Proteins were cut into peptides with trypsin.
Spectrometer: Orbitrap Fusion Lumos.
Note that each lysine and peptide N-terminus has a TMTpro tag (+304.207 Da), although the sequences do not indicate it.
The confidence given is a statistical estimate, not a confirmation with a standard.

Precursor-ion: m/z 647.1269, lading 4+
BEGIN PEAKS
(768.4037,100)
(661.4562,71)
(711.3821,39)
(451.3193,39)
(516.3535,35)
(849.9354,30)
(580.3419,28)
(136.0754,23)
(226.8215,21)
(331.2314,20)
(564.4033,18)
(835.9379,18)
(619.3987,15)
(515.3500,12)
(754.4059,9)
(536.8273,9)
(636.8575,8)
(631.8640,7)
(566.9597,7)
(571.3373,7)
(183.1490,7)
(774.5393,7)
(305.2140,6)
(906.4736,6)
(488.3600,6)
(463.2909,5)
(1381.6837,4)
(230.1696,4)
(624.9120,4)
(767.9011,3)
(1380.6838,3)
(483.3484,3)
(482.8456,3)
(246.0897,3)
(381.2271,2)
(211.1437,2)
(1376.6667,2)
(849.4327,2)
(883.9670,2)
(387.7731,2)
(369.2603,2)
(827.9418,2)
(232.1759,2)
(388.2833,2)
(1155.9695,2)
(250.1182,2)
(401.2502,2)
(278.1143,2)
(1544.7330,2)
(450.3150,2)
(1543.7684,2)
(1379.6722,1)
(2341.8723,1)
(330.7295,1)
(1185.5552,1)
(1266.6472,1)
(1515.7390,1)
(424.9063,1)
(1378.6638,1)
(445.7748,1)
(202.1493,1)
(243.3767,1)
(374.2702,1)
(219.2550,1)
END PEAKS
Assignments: 136.08 -> immonium Y; 183.15 -> int. LP-CO; 211.14 -> int. LP; 246.09 -> int. MN; 250.12 -> int. NY-CO; 278.11 -> int. NY; 305.21 -> intact tag; 331.23 -> y3++; 369.26 -> b1++; 387.77 -> y4++; 451.32 -> y1; 463.29 -> b3++; 536.83 -> b4++; 564.40 -> y2; 571.34 -> b5-H2O++; 580.34 -> b5++; 636.86 -> b6-H2O++; 661.46 -> y3; 711.38 -> b7++; 768.40 -> b8++; 774.54 -> y4; 849.94 -> b9++; 906.47 -> b10++
Suggested sequence: KGMFSMMNYLLPLK - almost certain
Modifications: only the fixed ones | Theoretical neutral mass: 2584.4765 Da | Error: +0.8 ppm | Explained intensity: 69% | Cleavages seen: 11 of 13 | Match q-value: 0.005 | Precursor neutral mass: 2584.478 Da | Residues the ladder does not order: G2-M3